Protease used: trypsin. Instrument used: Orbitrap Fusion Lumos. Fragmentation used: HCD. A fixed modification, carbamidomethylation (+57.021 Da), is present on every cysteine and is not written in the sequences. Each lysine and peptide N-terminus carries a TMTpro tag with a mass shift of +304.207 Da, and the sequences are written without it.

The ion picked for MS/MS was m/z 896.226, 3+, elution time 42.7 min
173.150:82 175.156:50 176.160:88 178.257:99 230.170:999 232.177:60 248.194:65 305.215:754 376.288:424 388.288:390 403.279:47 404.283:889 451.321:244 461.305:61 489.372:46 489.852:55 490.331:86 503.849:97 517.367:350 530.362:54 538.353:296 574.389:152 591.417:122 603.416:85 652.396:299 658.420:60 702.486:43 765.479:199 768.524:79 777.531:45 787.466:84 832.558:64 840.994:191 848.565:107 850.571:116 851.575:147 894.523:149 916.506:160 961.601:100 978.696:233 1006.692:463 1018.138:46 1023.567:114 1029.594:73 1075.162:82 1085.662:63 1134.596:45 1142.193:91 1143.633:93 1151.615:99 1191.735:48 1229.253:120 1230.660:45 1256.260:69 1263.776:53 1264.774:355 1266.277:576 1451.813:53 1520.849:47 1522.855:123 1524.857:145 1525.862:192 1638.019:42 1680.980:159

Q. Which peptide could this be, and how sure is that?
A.
- VLGKPKQEELNSK 0.99

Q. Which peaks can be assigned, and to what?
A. 451.321 = y1 | 538.353 = y2 | 652.396 = y3 | 765.479 = y4 | 894.523 = y5 | 1023.567 = y6 | 1151.615 = y7 | 1680.980 = y9 | 840.994 = y9²⁺ | 1085.662 = y11²⁺ | 1142.193 = y12²⁺ | 404.283 = b1 | 517.367 = b2 | 574.389 = b3 | 1006.692 = b4 | 503.849 = b4²⁺ | 768.524 = b6²⁺ | 832.558 = b7²⁺ | 961.601 = b9²⁺ | 1018.138 = b10²⁺ | 1075.162 = b11²⁺ | 1134.596 = y7-NH3 | 376.288 = a1 | 489.372 = a2 | 978.696 = a4 | 490.331 = internal-GK | 530.362 = internal-KP | 603.416 = internal-LGK | 658.420 = internal-PKQ | 787.466 = internal-PKQE | 916.506 = internal-PKQEE | 1029.594 = internal-PKQEEL | 305.215 = whole tag

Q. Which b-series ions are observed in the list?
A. b1, b2, b3, b4, b6, b7, b9, b10 and b11.

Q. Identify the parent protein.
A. Myosin light chain 3 (Myl3, P09542), residues 104 to 116.